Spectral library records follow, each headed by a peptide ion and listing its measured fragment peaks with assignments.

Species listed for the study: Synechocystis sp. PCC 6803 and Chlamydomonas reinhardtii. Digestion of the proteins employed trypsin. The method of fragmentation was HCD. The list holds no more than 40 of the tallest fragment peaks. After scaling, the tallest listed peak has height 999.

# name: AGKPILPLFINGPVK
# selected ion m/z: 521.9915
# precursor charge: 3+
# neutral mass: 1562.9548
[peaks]
120.08: I = 165 <b3-H2O++>,
129.10: I = 57 <y1-H2O>,
147.08: I = 95,
147.11: I = 66 <y1>,
183.15: I = 65,
226.27: I = 999,
243.00: I = 52,
319.60: I = 55,
339.22: I = 69 <b7++>,
370.24: I = 55,
403.75: I = 49,
467.30: I = 98 <b5>,
514.30: I = 67 <y5>,
580.38: I = 235 <b6>,
627.38: I = 88 <y6>,
695.82: I = 67,
739.34: I = 67,
774.45: I = 211 <y7>,
932.64: I = 67
Estimated probability: 99%

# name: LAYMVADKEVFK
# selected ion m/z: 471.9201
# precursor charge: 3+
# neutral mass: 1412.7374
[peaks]
129.10: I = 116 <y1-H2O>,
134.17: I = 73,
136.08: I = 399 <imm. Y>,
147.11: I = 135 <y1>,
157.13: I = 451 <a2>,
185.13: I = 171 <b2>,
203.12: I = 130,
207.11: I = 266 <int(AY-CO)>,
219.11: I = 270,
226.27: I = 999,
235.11: I = 189 <int(AY)>,
253.16: I = 69,
267.12: I = 314 <int(YM-CO)>,
295.11: I = 112 <int(YM)>,
325.48: I = 83,
468.27: I = 102 <y8++>,
543.28: I = 80,
615.32: I = 97 <y10++>,
632.89: I = 94,
650.39: I = 100 <y5>,
650.83: I = 117 <y11++>,
672.69: I = 81,
836.45: I = 307 <y7>,
935.52: I = 333 <y8>,
1066.57: I = 99 <y9>
Estimated probability: 99%

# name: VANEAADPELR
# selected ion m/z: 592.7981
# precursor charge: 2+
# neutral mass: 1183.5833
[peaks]
122.23: I = 66,
125.94: I = 80,
143.12: I = 199 <a2>,
157.22: I = 68,
171.11: I = 117 <b2>,
216.10: I = 109 <int(NE-CO)>,
223.75: I = 74,
226.27: I = 502,
226.28: I = 240,
244.09: I = 143 <int(NE)>,
280.15: I = 70,
288.20: I = 141 <y2>,
315.13: I = 102 <int(ANE)>,
322.48: I = 59,
394.93: I = 84,
498.93: I = 64,
514.30: I = 999 <y4>,
582.65: I = 71,
629.32: I = 212 <y5>,
700.36: I = 233 <y6>,
732.05: I = 65,
763.39: I = 69,
771.39: I = 404 <y7>,
897.30: I = 69,
900.44: I = 111 <y8>,
1014.48: I = 182 <y9>,
1085.52: I = 71 <y10>
Estimated probability: 99%

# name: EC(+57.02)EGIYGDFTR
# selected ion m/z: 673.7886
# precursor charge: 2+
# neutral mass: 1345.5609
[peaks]
129.07: I = 326,
143.12: I = 76,
147.08: I = 74,
147.11: I = 60,
170.55: I = 65,
174.09: I = 97,
175.12: I = 116 <y1>,
181.06: I = 93,
202.08: I = 135,
226.26: I = 122,
226.28: I = 999,
244.07: I = 204,
262.08: I = 82 <a2>,
272.07: I = 363 <b2-H2O>,
290.08: I = 138 <b2>,
300.97: I = 64,
309.31: I = 62,
347.10: I = 124 <int(C(+57.02)EG)>,
367.12: I = 81,
401.11: I = 78 <b3-H2O>,
423.23: I = 245 <y3>,
458.13: I = 148 <b4-H2O>,
488.31: I = 77,
595.28: I = 399 <y5>,
701.42: I = 132,
758.34: I = 965 <y6>,
871.43: I = 165 <y7>,
872.45: I = 68,
928.45: I = 551 <y8>,
1039.48: I = 95 <y9-H2O>,
1057.49: I = 371 <y9>,
1075.54: I = 89,
1146.58: I = 138
Estimated probability: 99%

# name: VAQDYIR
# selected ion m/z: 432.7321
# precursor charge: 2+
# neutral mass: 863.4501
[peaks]
120.08: I = 83,
124.81: I = 64,
128.25: I = 67,
129.10: I = 109,
136.08: I = 180 <imm. Y>,
143.12: I = 629 <a2>,
147.11: I = 183,
153.04: I = 58,
171.11: I = 319 <b2>,
175.12: I = 334 <y1>,
185.16: I = 101,
196.19: I = 60,
200.10: I = 76 <int(AQ)>,
207.95: I = 67,
226.27: I = 635,
226.28: I = 218,
244.13: I = 70,
262.14: I = 237,
269.06: I = 58,
271.18: I = 67 <a3>,
288.20: I = 105 <y2>,
314.41: I = 69,
338.67: I = 191 <y5-H2O++>,
345.08: I = 72,
451.27: I = 503 <y3>,
566.29: I = 533 <y4>,
676.34: I = 109 <y5-H2O>,
677.32: I = 301 <y5-NH3>,
694.35: I = 999 <y5>,
748.37: I = 87 <y6-NH3>,
765.39: I = 964 <y6>
Estimated probability: 99%

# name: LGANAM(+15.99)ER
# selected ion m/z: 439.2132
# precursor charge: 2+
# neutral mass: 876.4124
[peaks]
129.07: I = 60 <int(GA)>,
129.10: I = 76,
129.57: I = 37,
143.12: I = 138 <a2>,
171.11: I = 524 <b2>,
175.12: I = 144 <y1>,
186.09: I = 51 <int(AN)>,
197.13: I = 46,
212.99: I = 43,
226.27: I = 461,
242.15: I = 55 <b3>,
280.16: I = 44,
304.16: I = 83 <y2>,
311.17: I = 65,
311.79: I = 39,
345.65: I = 49 <y6-NH3++>,
387.20: I = 51 <y3-CH4SO>,
416.71: I = 63,
433.19: I = 44 <y3-H2O>,
435.98: I = 44,
451.20: I = 138 <y3>,
458.23: I = 129 <y4-CH4SO>,
468.22: I = 44,
522.23: I = 193 <y4>,
532.22: I = 70,
555.25: I = 45,
572.28: I = 262 <y5-CH4SO>,
590.47: I = 37,
636.28: I = 319 <y5>,
639.87: I = 42,
643.31: I = 282 <y6-CH4SO>,
647.25: I = 67,
673.31: I = 56,
683.31: I = 72,
700.33: I = 999 <y7-CH4SO>,
707.31: I = 266 <y6>,
747.31: I = 90 <y7-NH3>,
764.33: I = 821 <y7>,
855.36: I = 43,
880.30: I = 38
Estimated probability: 99%